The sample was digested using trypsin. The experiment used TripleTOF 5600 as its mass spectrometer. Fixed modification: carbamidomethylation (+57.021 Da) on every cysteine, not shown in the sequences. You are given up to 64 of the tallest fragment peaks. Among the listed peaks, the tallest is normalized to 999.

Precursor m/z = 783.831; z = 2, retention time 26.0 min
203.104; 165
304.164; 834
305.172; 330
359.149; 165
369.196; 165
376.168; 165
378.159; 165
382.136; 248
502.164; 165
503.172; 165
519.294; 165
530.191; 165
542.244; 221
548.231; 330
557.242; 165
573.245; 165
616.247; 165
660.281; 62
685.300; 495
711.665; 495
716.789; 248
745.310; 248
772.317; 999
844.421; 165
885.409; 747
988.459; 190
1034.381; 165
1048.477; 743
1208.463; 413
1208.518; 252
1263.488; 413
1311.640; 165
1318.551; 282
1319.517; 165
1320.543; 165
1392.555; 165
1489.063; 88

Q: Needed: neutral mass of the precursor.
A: The neutral mass is 1565.647 Da, from (m/z − 1.00728) × 2.

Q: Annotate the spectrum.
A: 304.164 is y2; 548.231 is y4; 685.300 is y5; 772.317 is y6; 885.409 is y7; 1048.477 is y8; 1208.518 is y9; 1263.488 is b10; 1392.555 is b11; 378.159 is y6-NH3 2+; 1318.551 is y10-H2O; 1319.517 is y10-NH3; 660.281 is y10-NH3 2+; 502.164 is b4-NH3; 203.104 is a2; 382.136 is internal HED

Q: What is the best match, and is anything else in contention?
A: TEQCYLSHEDER (99%)

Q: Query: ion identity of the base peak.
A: Peak at m/z 772.317, assigned y6: the last 6 residues (SHEDER), charge 1+.

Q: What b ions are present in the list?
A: b10 and b11.